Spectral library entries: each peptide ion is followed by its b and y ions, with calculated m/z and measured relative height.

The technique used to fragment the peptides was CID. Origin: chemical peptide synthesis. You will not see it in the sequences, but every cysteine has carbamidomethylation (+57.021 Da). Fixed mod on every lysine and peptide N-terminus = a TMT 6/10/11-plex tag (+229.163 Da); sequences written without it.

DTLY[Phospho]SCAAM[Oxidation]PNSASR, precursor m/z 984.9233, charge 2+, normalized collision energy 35
333.188 1 y3
345.197 8 b1
420.220 1 y4
446.245 5 b2
534.263 2 y5
540.732 2 y10(2+)
559.329 5 b3
584.248 2 y11(2+)
631.316 27 y6
762.305 4 y13(2+)
778.351 6 y7
802.359 4 b4
812.828 3 y14(2+)
849.388 8 y8
889.391 3 b5
920.425 100 y9
1049.421 2 b6
1080.456 2 y10
1120.458 6 b7
1167.488 4 y11
1191.495 10 b8
1338.531 16 b9
1410.518 4 y12
1523.602 2 y13
1549.627 2 b11
1624.650 6 y14
1794.728 1 b14

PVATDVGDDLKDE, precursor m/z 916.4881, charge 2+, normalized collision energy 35
426.291 14 b2
497.328 13 b3
598.376 8 b4
620.345 7 y3
713.403 74 b5
733.429 48 y4
785.448 25 b11(2+)
812.472 14 b6
842.962 100 b12(2+)
848.456 39 y5
869.493 6 b7
963.483 5 y6
984.520 32 b8
1020.505 22 y7
1099.547 42 b9
1119.573 57 y8
1212.631 5 b10
1234.600 11 y9
1335.648 12 y10
1406.685 13 y11
1505.753 3 y12

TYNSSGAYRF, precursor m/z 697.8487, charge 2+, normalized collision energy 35
331.218 17 b1
485.251 4 y3
494.281 8 b2
608.324 21 b3
613.309 12 y5
615.309 100 b9(2+)
782.388 12 b5
787.373 17 y7
839.410 25 b6
901.416 25 y8
910.447 75 b7
1064.480 46 y9
1073.510 33 b8

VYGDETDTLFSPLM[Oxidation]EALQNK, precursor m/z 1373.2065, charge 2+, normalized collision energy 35
490.319 5 y2
618.377 14 y3
664.350 57 b4
731.461 14 y4
793.393 19 b5
802.498 24 y5
894.441 14 b6
931.541 14 y6
977.014 10 y15(2+)
1009.468 100 b7
1078.576 10 y7
1110.515 19 b8
1127.559 10 y18(2+)
1209.091 14 y19(2+)
1223.599 43 b9
1288.713 48 y9
1457.700 29 b11
1522.814 29 y11
1635.898 10 y12
1667.837 10 b13
1736.945 19 y13
1953.020 5 y15

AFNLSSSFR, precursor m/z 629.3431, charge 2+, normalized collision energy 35
248.629 7 y4(2+)
301.207 49 b1
322.187 11 y2
409.219 9 y3
448.276 32 b2
479.243 11 y8(2+)
496.251 16 y4
562.319 86 b3
583.283 40 y5
675.403 75 b4
696.367 39 y6
762.435 100 b5
810.410 47 y7
849.467 44 b6
936.499 56 b7
957.479 81 y8
1083.567 30 b8

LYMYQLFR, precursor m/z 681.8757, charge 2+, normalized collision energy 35
322.187 5 y2
343.254 35 b1
429.221 1 y6(2+)
435.271 7 y3
506.318 31 b2
563.330 8 y4
637.358 66 b3
726.393 23 y5
800.421 32 b4
857.434 39 y6
928.480 80 b5
1020.497 100 y7
1041.564 62 b6
1188.632 26 b7

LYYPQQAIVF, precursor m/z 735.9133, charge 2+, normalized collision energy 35
265.155 31 y2
506.318 15 b2
577.334 8 y5
669.381 62 b3
705.393 8 y6
802.446 38 y7
894.492 15 b5
965.509 15 y8
1022.551 15 b6
1093.588 54 b7
1206.672 100 b8

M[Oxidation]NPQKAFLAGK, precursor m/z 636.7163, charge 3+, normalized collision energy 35
433.297 67 y2
504.334 100 y3
572.831 33 b6(2+)
617.418 67 y4
646.365 67 b7(2+)
702.907 67 b8(2+)
709.450 33 y9(2+)
738.426 67 b9(2+)
764.487 33 y5
766.472 67 y10(2+)

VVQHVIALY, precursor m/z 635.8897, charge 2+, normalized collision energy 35
295.165 1 y2
347.216 9 b4(2+)
396.750 18 b5(2+)
453.292 23 b6(2+)
479.286 1 y4
488.811 100 b7(2+)
545.353 35 b8(2+)
556.366 2 b3
693.424 3 b4
792.493 6 b5
905.577 2 b6

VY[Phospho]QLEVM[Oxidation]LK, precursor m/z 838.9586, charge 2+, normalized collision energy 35
329.239 16 b1
376.276 57 y1
489.360 43 y2
572.268 71 b2
636.395 41 y3
674.843 1 y8(2+)
700.327 30 b3
735.464 43 y4
813.411 36 b4
864.506 24 y5
942.453 87 b5
977.590 19 y6
1041.522 100 b6
1105.649 9 y7
1188.557 25 b7
1301.641 29 b8
1348.678 20 y8